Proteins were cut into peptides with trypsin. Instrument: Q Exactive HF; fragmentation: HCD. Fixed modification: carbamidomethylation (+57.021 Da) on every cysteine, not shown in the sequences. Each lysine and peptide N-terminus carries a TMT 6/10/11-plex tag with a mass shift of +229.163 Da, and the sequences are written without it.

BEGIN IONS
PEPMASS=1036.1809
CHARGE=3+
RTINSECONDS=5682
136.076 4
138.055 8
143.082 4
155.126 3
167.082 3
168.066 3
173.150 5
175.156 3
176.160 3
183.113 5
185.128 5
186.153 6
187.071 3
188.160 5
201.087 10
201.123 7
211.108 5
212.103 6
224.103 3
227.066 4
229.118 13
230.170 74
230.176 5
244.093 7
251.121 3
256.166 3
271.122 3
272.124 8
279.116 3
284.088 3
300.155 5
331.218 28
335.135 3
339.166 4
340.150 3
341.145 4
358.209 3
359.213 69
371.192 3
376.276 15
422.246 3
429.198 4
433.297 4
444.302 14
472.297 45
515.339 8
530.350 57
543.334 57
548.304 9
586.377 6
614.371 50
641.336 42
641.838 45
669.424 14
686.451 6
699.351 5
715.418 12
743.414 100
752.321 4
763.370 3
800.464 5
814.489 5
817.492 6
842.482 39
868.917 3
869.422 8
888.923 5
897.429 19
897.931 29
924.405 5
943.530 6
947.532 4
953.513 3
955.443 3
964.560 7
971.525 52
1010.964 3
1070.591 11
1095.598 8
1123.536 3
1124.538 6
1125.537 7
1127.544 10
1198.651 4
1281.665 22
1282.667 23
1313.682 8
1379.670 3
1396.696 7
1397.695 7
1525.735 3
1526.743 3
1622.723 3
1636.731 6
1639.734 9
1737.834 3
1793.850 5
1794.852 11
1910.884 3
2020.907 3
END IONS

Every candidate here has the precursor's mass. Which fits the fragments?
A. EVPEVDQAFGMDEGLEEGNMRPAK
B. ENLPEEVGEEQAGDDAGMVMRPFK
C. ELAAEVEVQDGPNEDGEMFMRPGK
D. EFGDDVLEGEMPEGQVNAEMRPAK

Answer: C
Matched ions (b and y): 2 for A, 2 for B, 26 for C and 2 for D.

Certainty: secure, 99%
Peaks accounted for: y1 at 376.276, y2 at 433.297, y3 at 530.350, y4 at 686.451, y5 at 817.492, y6 at 964.560, y7 at 1095.598, y7++ at 548.304, y9 at 1281.665, y9++ at 641.336, y10 at 1396.696, y11 at 1525.735, y11++ at 763.370, y13++ at 868.917, y14 at 1793.850, y14++ at 897.429, b1 at 359.213, b2 at 472.297, b3 at 543.334, b4 at 614.371, b5 at 743.414, b6 at 842.482, b7 at 971.525, b8 at 1070.591, b9 at 1198.651, b10 at 1313.682, y4-NH3 at 669.424, y5-NH3 at 800.464, y6-NH3 at 947.532, y10-NH3 at 1379.670, y14-NH3++ at 888.923, b7-H2O at 953.513, a1 at 331.218, a2 at 444.302, a3 at 515.339, a4 at 586.377, a5 at 715.418, a6 at 814.489, a7 at 943.530, int(AA) at 143.082, int(LA) at 185.128, int(GE) at 187.071, int(AE) at 201.087, int(EV-CO) at 201.123, int(EV-H2O) at 211.108, int(PN) at 212.103, int(EV) at 229.118, int(QD) at 244.093, int(MF-CO) at 251.121, int(LAA) at 256.166, int(AAE) at 272.124, int(MF) at 279.116, int(AEV) at 300.155, int(PNE) at 341.145, int(AAEV) at 371.192, int(AEVE) at 429.198, whole tag at 230.170, y9++ M+1 at 641.838, y14++ M+1 at 897.931, y9 M+1 at 1282.667, y10 M+1 at 1397.695, y11 M+1 at 1526.743